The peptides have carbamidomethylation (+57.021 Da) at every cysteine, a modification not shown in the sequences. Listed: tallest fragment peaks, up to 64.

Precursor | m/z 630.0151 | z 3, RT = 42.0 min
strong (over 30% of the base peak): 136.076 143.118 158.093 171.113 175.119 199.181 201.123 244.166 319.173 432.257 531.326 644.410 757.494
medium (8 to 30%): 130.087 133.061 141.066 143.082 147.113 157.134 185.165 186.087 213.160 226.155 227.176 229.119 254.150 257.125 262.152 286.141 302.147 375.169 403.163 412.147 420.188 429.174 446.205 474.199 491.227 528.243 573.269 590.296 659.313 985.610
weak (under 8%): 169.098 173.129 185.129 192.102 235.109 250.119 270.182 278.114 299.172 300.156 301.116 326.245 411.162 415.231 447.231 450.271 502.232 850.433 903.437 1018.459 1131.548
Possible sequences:
1. AANYAVQNADIIIVLGSR (confidence 99%)
Modifications: none; Chemical formula: C83H138N24O26; Monoisotopic mass: 1887.0214 Da; Mass error: +1.1 ppm; Explained intensity: 78%; Cleavages seen: 14 of 17; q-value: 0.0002; Neutral mass: 1887.023 Da
Ion assignments: 136.076 -> immonium Y | 143.082 -> b2 | 143.118 -> int(AV-CO) | 158.093 -> y1-NH3 | 171.113 -> int(AV) | 175.119 -> y1 | 185.165 -> int(IV-CO) | 186.087 -> int(AN) | 199.181 -> int(II-CO) | 201.123 -> int(DI-CO) | 213.160 -> int(IV) | 227.176 -> int(II) | 229.119 -> int(DI) | 235.109 -> int(YA) | 250.119 -> int(NY-CO) | 257.125 -> b3 | 262.152 -> y2 | 270.182 -> int(VLG) | 278.114 -> int(NY) | 299.172 -> int(AVQ) | 300.156 -> int(ADI) | 301.116 -> int(NAD) | 302.147 -> y3-NH3 | 319.173 -> y3 | 326.245 -> int(IIV) | 403.163 -> b4-NH3 | 415.231 -> y4-NH3 | 420.188 -> b4 | 429.174 -> int(QNAD) | 432.257 -> y4 | 474.199 -> b5-NH3 | 491.227 -> b5 | 531.326 -> y5 | 573.269 -> b6-NH3 | 590.296 -> b6 | 644.410 -> y6 | 757.494 -> y7 | 903.437 -> b9 | 985.610 -> y9 | 1018.459 -> b10 | 1131.548 -> b11

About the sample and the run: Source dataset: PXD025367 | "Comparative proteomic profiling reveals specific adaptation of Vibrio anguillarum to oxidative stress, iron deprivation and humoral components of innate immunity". In terms of species, the sample is from Vibrio anguillarum. Enzymatic digestion was performed using trypsin. Acquisition: HCD on Q Exactive.